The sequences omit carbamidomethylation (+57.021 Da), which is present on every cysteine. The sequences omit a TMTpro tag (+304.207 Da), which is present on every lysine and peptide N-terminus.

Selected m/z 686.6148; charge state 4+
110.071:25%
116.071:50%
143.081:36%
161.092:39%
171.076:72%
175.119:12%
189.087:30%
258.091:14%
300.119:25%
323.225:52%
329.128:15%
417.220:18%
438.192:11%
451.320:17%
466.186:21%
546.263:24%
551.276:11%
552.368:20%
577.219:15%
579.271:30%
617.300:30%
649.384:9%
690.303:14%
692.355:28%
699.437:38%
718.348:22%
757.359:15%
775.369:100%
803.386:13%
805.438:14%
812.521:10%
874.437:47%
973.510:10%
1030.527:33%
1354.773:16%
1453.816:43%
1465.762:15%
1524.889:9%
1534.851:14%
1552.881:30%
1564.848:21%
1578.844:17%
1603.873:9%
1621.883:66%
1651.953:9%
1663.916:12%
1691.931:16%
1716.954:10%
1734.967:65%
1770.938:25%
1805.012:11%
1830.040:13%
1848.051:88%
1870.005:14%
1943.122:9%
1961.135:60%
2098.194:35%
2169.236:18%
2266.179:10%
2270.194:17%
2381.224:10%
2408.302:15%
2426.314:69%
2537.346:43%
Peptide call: STEPCAHLLISSIGVVGTAEQNR
Certainty: strong
Modifications: only the fixed ones
Molecular formula: C110[13C]7H196N32[15N]2O39S
Error: +0.2 ppm
Bonds covered: 9 of 22
Protein match: D-dopachrome decarboxylase (Ddt, P80254)
Residues: 53-75
Species: Rattus norvegicus
Peak assignments:
  175.12 y1
  417.22 y3
  546.26 y4
  617.30 y5
  718.35 y6
  775.37 y7
  874.44 y8
  973.51 y9
  1030.53 y10
  1770.94 b14
  1870.01 b15
  757.36 y7-H2O
  329.13 int PCA
  466.19 int PCAH
  579.27 int PCAHL
  692.36 int PCAHLL
  110.07 imm(H)

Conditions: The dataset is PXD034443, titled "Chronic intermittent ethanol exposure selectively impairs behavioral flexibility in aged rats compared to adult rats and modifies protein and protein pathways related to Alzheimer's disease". The sample was sourced from Rattus norvegicus. Sample conditions: material: hippocampus; time: young adult (8 weeks old at start); tmt mix: ethanol gavage and water gavage rats; fraction: 6. The protease used was trypsin. Spectra from Q Exactive HF.